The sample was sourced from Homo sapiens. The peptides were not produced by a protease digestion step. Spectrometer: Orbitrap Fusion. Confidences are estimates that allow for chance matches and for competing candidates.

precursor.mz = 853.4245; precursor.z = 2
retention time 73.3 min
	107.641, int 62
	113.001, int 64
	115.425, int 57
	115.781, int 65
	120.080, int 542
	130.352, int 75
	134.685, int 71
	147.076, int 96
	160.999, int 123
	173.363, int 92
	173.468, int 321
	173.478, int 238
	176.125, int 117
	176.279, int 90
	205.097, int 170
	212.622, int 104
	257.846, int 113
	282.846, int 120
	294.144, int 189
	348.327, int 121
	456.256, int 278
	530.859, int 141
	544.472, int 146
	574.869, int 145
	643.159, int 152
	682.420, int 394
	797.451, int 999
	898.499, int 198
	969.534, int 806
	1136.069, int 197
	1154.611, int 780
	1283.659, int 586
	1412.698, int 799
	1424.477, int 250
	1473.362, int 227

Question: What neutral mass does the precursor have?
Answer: Subtract 1.00728 from the m/z and multiply the result by 2: 1704.834 Da.

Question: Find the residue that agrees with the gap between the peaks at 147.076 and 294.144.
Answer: Taking the difference yields 147.068, in agreement with phenylalanine (F), residue mass 147.068.

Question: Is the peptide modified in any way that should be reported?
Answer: No modifications to list.

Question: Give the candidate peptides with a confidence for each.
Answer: ARLDILDTAGQEEFGA (almost certain)

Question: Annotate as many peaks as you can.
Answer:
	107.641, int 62 [unassigned]
	113.001, int 64 [unassigned]
	115.425, int 57 [unassigned]
	115.781, int 65 [unassigned]
	120.080, int 542 [Imm-F]
	130.352, int 75 [unassigned]
	134.685, int 71 [unassigned]
	147.076, int 96 [y2]
	160.999, int 123 [unassigned]
	173.363, int 92 [unassigned]
	173.468, int 321 [unassigned]
	173.478, int 238 [unassigned]
	176.125, int 117 [unassigned]
	176.279, int 90 [unassigned]
	205.097, int 170 [internal FG]
	212.622, int 104 [unassigned]
	257.846, int 113 [unassigned]
	282.846, int 120 [unassigned]
	294.144, int 189 [y3]
	348.327, int 121 [unassigned]
	456.256, int 278 [b4]
	530.859, int 141 [unassigned]
	544.472, int 146 [unassigned]
	574.869, int 145 [unassigned]
	643.159, int 152 [unassigned]
	682.420, int 394 [b6]
	797.451, int 999 [b7]
	898.499, int 198 [b8]
	969.534, int 806 [b9]
	1136.069, int 197 [unassigned]
	1154.611, int 780 [b11]
	1283.659, int 586 [b12]
	1412.698, int 799 [b13]
	1424.477, int 250 [unassigned]
	1473.362, int 227 [unassigned]

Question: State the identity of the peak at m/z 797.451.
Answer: m/z: 797.451 | Ion: b7 | Description: the first 7 residues (ARLDILD), charge 1+